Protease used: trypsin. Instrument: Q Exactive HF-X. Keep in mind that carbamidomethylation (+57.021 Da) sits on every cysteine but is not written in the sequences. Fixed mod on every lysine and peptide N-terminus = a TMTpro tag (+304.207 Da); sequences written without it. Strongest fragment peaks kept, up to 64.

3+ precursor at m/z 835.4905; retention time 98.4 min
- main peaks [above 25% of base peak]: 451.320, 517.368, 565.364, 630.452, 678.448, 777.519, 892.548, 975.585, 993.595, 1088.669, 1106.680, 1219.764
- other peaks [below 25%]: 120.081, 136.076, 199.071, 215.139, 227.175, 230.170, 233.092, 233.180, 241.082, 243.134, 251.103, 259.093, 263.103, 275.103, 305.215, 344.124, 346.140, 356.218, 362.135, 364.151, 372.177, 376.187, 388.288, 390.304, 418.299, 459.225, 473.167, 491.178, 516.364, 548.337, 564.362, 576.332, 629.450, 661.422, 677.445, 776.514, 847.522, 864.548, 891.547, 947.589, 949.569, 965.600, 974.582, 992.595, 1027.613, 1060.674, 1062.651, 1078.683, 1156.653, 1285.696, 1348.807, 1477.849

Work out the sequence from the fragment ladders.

The neutral mass is 2503.450 Da for the 3+ precursor at m/z 835.4905.

y series read C-terminus first; origin at water plus a proton (19.018):
y1 451.320: +432.302 = K(+304.21)
y2 565.364: +114.044 = N
y3 678.448: +113.084 = L/I
y5 864.548: +186.100 = a gap, perhaps S + V
y6 1027.613: +163.065 = Y
y7 1156.653: +129.040 = E
y8 1285.696: +129.043 = E
How far from the last y ion to MH+? 1218.76 = an unassigned stretch

The b series goes from the N-terminus, and its starting value is a proton (1.007):
b1 418.299: +417.292 = L/I with the terminal +304.21
b2 517.368: +99.069 = V
b3 630.452: +113.084 = L/I
b4 777.519: +147.067 = F
b5 892.548: +115.029 = D
b6 993.595: +101.047 = T
b7 1106.680: +113.085 = L/I
b8 1219.764: +113.084 = L/I
b9 1348.807: +129.043 = E
b10 1477.849: +129.042 = E

What the steps support is LVLFDTLLEEY[186.100]LNK; they leave the rest open. Each L may be isoleucine.

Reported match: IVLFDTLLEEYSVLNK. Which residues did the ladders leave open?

186.100: SV, 186.100 by calculation
The whole peptide comes to 2503.443 Da, against 2503.450 measured.

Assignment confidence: 0.99
Fragment ions:
- imm F, 120.081
- imm Y, 136.076
- int TL, 215.139
- int LL, 227.175
- int YS-H2O, 233.092
- int EE-H2O, 241.082
- int LE, 243.134
- int YS, 251.103
- int EE, 259.093
- int FD, 263.103
- tag ion, 305.215
- int FDT-H2O, 346.140
- int LLE, 356.218
- int FDT, 364.151
- int LEE, 372.177
- int LFD, 376.187
- a1, 390.304
- b1, 418.299
- y1, 451.320
- b2, 517.368
- y2-NH3, 548.337
- y2, 565.364
- b3, 630.452
- y3-NH3, 661.422
- y3, 678.448
- b4, 777.519
- y5-NH3, 847.522
- y5, 864.548
- b5, 892.548
- a6, 965.600
- b6-H2O, 975.585
- b6, 993.595
- y6, 1027.613
- a7, 1078.683
- b7-H2O, 1088.669
- b7, 1106.680
- y7, 1156.653
- b8, 1219.764
- y8, 1285.696
- b9, 1348.807
- b10, 1477.849